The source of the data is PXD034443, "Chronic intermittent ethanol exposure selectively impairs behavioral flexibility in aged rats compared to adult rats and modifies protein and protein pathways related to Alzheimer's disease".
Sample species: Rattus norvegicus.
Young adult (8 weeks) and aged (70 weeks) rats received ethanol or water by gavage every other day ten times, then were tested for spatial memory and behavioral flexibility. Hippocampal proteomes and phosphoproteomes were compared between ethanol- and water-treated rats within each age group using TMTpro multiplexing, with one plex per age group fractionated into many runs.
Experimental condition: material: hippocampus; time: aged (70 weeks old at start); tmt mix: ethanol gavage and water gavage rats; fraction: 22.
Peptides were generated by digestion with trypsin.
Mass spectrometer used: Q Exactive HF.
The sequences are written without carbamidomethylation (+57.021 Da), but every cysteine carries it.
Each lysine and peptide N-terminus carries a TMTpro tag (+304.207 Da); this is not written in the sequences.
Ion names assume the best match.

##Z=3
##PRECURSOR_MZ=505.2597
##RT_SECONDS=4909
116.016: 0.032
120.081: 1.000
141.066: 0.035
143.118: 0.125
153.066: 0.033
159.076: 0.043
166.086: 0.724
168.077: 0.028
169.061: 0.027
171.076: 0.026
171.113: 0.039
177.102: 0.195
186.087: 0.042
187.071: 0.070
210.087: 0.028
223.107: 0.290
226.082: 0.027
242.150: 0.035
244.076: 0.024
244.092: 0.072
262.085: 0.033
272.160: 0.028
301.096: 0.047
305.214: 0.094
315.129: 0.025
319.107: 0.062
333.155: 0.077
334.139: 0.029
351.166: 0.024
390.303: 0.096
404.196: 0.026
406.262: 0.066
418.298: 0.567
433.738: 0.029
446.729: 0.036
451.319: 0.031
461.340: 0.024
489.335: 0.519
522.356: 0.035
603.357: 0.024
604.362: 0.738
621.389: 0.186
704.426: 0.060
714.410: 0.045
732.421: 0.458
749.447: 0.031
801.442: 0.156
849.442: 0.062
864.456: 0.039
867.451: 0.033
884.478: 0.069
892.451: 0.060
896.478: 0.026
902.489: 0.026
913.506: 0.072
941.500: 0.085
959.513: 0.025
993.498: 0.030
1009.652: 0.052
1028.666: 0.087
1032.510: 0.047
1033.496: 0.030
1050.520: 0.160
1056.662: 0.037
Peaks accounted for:
166.086  y1
223.107  y2
351.166  y3
418.298  b1
489.335  b2
604.362  b3
732.421  b4
892.451  b5
993.498  b6
1050.520  b7
333.155  y3-H2O
334.139  y3-NH3
714.410  b4-H2O
1032.510  b7-H2O
1033.496  b7-NH3
390.303  a1
461.340  a2
704.426  a4
864.456  a5
141.066  int. TG-H2O
143.118  int. GL-CO
159.076  int. TG
171.113  int. GL
186.087  int. QG
187.071  int. AD
242.150  int. LQ
244.076  int. CT-H2O
244.092  int. DQ
262.085  int. CT
272.160  int. TGL
301.096  int. CTG-H2O
315.129  int. ADQ
319.107  int. CTG
120.081  Imm-F
305.214  intact tag
Match: LADQCTGLQGF
Certainty: confident, 99%
Modified residues: only the fixed ones; Precursor mass error: +0.4 ppm; Precursor neutral mass: 1512.757 Da; Order not shown by the fragments: none